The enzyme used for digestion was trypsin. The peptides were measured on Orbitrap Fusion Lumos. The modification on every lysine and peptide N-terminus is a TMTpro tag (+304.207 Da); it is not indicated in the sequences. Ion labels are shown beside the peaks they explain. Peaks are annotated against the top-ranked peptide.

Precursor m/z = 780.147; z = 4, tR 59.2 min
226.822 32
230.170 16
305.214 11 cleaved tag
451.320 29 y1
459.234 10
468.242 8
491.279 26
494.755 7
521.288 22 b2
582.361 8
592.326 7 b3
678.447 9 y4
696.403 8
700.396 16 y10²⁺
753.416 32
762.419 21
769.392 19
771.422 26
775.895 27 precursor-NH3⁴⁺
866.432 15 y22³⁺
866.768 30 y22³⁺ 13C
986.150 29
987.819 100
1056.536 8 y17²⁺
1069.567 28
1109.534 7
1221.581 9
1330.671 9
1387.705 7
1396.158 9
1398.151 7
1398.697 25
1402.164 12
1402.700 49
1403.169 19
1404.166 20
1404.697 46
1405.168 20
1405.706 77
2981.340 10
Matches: {"TDAQNTAAYIGNGDRAETYTGGLK with a sodium ion in place of a proton (+21.982 Da) (unlocalised)": "40%"}
Precursor neutral mass: 3116.559 Da